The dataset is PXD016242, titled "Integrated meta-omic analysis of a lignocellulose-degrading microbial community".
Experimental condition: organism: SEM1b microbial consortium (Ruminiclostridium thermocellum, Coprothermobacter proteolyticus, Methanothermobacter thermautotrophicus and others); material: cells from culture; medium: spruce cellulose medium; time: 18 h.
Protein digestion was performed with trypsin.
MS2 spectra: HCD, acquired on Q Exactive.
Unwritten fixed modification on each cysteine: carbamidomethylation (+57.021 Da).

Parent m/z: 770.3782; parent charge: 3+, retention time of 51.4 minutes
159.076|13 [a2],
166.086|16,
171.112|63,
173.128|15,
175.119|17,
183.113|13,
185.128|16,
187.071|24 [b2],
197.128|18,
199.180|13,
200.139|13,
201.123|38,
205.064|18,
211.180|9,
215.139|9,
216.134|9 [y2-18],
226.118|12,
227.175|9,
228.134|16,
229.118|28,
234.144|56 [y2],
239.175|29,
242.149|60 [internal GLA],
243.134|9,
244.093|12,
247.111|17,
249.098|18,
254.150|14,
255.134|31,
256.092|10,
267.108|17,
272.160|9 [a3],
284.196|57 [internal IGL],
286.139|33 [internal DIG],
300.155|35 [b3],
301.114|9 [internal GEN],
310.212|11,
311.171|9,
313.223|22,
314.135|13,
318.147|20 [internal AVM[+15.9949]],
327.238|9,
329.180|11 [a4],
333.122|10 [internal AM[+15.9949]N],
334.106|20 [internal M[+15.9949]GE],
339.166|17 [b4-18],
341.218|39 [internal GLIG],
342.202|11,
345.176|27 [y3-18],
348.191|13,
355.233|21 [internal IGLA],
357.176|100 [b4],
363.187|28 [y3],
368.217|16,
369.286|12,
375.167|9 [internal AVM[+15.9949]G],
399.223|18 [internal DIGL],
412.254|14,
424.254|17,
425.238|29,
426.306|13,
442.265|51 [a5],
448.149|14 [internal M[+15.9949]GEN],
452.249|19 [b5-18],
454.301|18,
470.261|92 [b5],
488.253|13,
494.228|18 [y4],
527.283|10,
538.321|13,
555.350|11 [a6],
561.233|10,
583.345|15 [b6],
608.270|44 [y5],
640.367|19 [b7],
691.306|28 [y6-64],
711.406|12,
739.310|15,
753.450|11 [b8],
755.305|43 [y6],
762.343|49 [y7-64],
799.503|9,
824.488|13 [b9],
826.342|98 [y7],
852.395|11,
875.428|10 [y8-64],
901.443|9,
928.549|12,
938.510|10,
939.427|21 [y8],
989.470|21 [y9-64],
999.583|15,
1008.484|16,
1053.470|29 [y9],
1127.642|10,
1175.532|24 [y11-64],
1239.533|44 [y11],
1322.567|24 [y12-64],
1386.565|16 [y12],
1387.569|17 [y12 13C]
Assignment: ADIGLIGLAVM[+15.9949]GENLAM[+15.9949]NMESK, probability 99%
Modified residues: oxidation on M11 and oxidation on M17
Elemental formula: C96H165N25O34S3
Calculated mass: 2308.1113 Da
Explained intensity: 61%
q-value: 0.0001
Protein's organism: Thermoclostridium stercorarium
Observed mass: 2308.113 Da
Order not shown by the fragments: A1-D2, G12-E13, S21-K22